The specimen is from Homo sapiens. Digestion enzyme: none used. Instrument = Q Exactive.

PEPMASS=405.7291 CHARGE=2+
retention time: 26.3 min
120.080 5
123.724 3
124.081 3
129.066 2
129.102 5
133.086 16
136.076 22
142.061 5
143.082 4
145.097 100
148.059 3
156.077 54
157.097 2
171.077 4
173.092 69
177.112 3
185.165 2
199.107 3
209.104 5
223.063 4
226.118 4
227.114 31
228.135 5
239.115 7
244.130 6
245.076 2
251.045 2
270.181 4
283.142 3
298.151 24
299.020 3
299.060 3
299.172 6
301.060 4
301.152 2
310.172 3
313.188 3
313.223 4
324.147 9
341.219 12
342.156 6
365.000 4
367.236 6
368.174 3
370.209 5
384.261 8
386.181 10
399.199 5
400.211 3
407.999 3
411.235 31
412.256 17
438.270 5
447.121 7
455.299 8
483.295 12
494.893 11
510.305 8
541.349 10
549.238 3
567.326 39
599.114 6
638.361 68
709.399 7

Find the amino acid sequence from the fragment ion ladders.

The precursor has m/z 405.7291 and charge 2+, which gives a neutral mass of 809.444 Da.

y series (read from the C-terminus; start 19.018, water plus a proton):
y1 156.077: +137.059 = H
y2 227.114: +71.037 = A
y3 298.151: +71.037 = A
y4 411.235: +113.084 = L/I
y5 510.305: +99.070 = V
y6 567.326: +57.021 = G
y7 638.361: +71.035 = A
y8 709.399: +71.038 = A
The whole peptide (MH+) lies 101.05 above the last y ion, matching T

b ladder, starting at 1.007 for a proton, read from the N-terminus:
b2 173.092: +172.085 = tentatively A + T, order unknown
b3 244.130: +71.038 = A
b4 301.152: +57.022 = G

The peptide in the match is TAAGVLAAH, at 809.440 Da by calculation. The mass differences alone cannot distinguish L from I.

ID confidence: firm
Ion assignments: 156.077 (y1); 227.114 (y2); 298.151 (y3); 411.235 (y4); 510.305 (y5); 567.326 (y6); 638.361 (y7); 709.399 (y8); 173.092 (b2); 244.130 (b3); 301.152 (b4); 209.104 (y2-H2O); 226.118 (b3-H2O); 283.142 (b4-H2O); 145.097 (a2); 129.066 (internal-AG); 129.102 (internal-GV-CO); 143.082 (internal-AA); 157.097 (internal-GV); 228.135 (internal-AGV); 270.181 (internal-GVL); 299.172 (internal-AAGV); 341.219 (internal-AGVL)